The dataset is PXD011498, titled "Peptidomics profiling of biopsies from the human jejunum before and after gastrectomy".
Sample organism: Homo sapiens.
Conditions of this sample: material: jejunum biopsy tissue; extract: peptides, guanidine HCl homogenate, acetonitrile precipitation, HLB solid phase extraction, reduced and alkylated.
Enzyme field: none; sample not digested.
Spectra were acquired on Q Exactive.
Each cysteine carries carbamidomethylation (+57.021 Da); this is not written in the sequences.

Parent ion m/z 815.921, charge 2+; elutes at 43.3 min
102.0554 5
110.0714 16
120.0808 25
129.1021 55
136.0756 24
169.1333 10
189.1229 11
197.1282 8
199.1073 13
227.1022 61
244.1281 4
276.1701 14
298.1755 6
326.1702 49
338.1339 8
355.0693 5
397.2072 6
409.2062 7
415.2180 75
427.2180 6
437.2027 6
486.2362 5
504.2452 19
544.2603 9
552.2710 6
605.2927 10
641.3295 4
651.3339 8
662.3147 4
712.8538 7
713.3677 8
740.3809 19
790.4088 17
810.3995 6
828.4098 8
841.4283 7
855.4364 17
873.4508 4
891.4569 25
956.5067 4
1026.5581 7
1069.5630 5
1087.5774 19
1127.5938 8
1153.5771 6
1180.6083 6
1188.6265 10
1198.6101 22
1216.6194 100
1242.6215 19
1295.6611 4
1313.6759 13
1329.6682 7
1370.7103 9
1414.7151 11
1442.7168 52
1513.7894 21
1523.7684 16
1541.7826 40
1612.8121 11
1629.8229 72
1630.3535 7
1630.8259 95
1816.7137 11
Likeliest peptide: (ac)-AFKDTGKTPVEPEVA
Confidence in the match: high
Modifications: acetylation on the N-terminus
Molecular formula: C73H115N17O25
Calculated monoisotopic mass: 1629.8250 Da
Share of listed intensity explained: 74%
Cleavages seen: 12 of 14
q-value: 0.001
Species: Homo sapiens
Order not shown by the fragments: A1-F2, P9-V10
Marked peaks:
y2 189.12
y4 415.22
y5 544.26
y7 740.38
y8 841.43
y11 1127.59
y12 1242.62
y13 1370.71
b4 504.25
b5 605.29
b6 662.31
b7 790.41
b8 891.46
b10 1087.58
b11 1216.62
b12 1313.68
b13 1442.72
b14 1541.78
y4-18 397.21
b4-18 486.24
b8-18 873.45
b10-18 1069.56
b11-18 1198.61
b12-18 1295.66
b13-18^2 712.85
b14-18 1523.77
a11 1188.63
a13 1414.72
a14 1513.79
precursor 1630.83
int PV-28 169.13
int PV 197.13
int TP 199.11
int EP 227.10
int KD 244.13
int FK 276.17
int TPV 298.18
int PVE 326.17
int TPVE 427.22
int PVEPEV 651.33
imm E 102.06
imm F 120.08